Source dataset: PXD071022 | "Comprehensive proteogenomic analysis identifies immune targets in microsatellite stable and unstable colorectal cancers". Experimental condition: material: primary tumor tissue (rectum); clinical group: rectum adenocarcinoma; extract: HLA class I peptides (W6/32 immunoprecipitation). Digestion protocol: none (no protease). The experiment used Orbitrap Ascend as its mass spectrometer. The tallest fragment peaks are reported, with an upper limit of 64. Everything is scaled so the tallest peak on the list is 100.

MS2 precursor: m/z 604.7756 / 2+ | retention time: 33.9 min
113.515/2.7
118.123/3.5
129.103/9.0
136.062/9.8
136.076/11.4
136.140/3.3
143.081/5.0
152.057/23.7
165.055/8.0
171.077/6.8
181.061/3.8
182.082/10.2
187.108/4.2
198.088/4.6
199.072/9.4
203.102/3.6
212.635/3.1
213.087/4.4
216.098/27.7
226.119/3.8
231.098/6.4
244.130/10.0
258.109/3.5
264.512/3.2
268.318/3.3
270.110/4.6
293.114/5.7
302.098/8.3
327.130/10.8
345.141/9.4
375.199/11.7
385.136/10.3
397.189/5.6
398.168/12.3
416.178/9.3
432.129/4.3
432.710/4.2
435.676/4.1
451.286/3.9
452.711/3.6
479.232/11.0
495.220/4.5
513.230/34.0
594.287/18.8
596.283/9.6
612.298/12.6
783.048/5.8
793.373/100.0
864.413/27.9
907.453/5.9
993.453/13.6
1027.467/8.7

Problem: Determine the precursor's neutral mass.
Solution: Computed: 1207.537 Da. Method: (m/z − 1.00728) × 2.

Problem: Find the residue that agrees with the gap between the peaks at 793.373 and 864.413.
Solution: Spacing 71.040 -> alanine (A), residue mass 71.037.

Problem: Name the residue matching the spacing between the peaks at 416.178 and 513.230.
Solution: The distance between the peaks is 97.052, which fits the residue mass of proline (P), 97.053.

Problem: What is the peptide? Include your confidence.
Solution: NTEAPGDDKVY
Match confidence: 0.99
Next best: nothing close

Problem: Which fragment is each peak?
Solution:
136.076  imm(Y)
182.082  y1
198.088  b2-H2O
199.072  b2-NH3
203.102  TE-CO internal
213.087  TE-H2O internal
216.098  b2
226.119  APG internal
231.098  TE internal
244.130  DK internal
270.110  PGD internal
327.130  b3-H2O
345.141  b3
385.136  PGDD internal
397.189  y7 2+
398.168  b4-H2O
416.178  b4
432.710  y8 2+
495.220  b5-H2O
513.230  b5
612.298  PGDDKV internal
793.373  y7
864.413  y8
993.453  y9
1027.467  b10

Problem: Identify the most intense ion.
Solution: The identity of the m/z 793.373 peak is y7: the last 7 residues (PGDDKVY), charge 1+.

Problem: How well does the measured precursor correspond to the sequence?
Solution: The m/z should be 604.7751 in theory, so the error is +0.8 ppm.